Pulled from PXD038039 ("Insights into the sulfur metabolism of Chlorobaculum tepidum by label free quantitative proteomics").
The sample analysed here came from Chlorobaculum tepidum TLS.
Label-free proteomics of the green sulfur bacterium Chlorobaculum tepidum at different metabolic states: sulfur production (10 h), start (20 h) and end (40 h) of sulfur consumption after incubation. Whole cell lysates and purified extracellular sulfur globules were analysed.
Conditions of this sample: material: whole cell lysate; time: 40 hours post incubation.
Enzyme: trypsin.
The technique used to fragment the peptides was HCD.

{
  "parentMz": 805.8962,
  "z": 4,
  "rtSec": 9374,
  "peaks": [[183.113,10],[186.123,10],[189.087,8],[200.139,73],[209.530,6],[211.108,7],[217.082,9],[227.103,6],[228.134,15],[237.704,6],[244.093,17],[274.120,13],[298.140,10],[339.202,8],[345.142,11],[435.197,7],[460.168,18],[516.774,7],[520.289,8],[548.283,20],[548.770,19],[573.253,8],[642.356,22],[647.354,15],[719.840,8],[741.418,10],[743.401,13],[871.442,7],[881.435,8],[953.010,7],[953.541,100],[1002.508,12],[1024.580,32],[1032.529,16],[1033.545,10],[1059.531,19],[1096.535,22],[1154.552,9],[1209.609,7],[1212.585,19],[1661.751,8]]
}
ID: NIDTDQIIPAEHLVYSLSDPEEVKM(ox)YGK - low
Fragment assignments: 186.123 = y2-H2O; 200.139 = a2; 211.108 = b2-NH3; 228.134 = b2; 298.140 = int. PAE; 345.142 = int. TDQ; 435.197 = int. PAEH; 460.168 = int. DTDQ; 516.774 = y9-CH4SO++; 548.283 = int. PAEHL; 548.770 = y9++; 647.354 = int. PAEHLV; 1032.529 = y9-CH4SO; 1096.535 = y9; 1154.552 = y20++
Likely also present: STESKNELLGFSVAPLTPELAGR/3 at m/z 806.10, with 189.087 = b2; 642.356 = y6; 743.401 = y7; 953.541 = y9; 1002.508 = b9; 1024.580 = y10; 1059.531 = b10